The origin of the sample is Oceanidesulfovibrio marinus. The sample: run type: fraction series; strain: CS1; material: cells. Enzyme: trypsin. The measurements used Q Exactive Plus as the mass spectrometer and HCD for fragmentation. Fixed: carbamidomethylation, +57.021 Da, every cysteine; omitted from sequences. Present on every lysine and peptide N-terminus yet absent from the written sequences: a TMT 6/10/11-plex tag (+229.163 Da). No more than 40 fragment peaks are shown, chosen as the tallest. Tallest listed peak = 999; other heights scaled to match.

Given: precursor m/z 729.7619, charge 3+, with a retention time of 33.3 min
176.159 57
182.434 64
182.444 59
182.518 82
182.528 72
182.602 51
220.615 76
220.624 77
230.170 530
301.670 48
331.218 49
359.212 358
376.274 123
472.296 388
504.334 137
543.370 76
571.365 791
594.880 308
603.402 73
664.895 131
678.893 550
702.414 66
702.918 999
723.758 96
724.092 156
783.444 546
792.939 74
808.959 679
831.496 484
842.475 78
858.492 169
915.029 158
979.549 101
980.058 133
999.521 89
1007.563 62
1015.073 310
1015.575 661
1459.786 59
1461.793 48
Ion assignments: y1 +K at 376.274 | y2 +Q at 504.334 | y3 +V at 603.402 | y5 +PM at 831.496 | y6 2+ +K at 594.880 | y8 2+ +SE at 702.918 | y10 2+ +PD at 808.959 | y11 2+ +V at 858.492 | y12 2+ +L at 915.029 | b1 +E at 359.212 | b2 +L at 472.296 | b3 +V at 571.365 | b5 +PD at 783.444 | b7 +SE at 999.521 | b8 2+ +K at 678.893 | b10 2+ +PM at 792.939 | b11 2+ +V at 842.475 | a1 at 331.218 | a3 at 543.370 | p-H2O 3+ at 723.758 | p-NH3 3+ at 724.092 | intact tag at 230.170
Candidates, best first:
- ELVPDSEKPMVQK (confident, 99%)
Calculated mass: 2186.2589 Da; Error: +2.3 ppm; Matched intensity: 76%; Bonds covered: 9 of 12; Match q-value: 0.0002; Observed mass: 2186.264 Da; Residues whose order the peaks leave open: P4-D5, S6-E7, P9-M10